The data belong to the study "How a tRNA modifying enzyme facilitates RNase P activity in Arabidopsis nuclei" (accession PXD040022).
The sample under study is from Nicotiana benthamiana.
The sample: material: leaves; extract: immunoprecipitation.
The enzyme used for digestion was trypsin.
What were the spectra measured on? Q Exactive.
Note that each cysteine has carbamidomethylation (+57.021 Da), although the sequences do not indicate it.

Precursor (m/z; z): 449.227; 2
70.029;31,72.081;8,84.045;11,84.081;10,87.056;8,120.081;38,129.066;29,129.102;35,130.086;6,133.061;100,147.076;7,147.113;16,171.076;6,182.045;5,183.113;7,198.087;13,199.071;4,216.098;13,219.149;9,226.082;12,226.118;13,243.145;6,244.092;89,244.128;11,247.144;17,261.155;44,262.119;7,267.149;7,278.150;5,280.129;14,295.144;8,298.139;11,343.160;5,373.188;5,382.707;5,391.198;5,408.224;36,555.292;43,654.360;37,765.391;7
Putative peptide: DLNFFNK [weak, 60%]; NFEVFNK [very weak, 35%]
The evidence is split between these peptides.
Fragment ions (first sequence): 84.081 = imm(K-NH3), 87.056 = imm(N), 120.081 = imm(F), 129.102 = y1-H2O, 130.086 = y1-NH3, 147.113 = y1, 243.145 = y2-H2O, 244.128 = y2-NH3, 261.155 = y2, 278.150 = y4^2, 343.160 = b3, 391.198 = y3-NH3, 408.224 = y3, 555.292 = y4, 765.391 = y6-NH3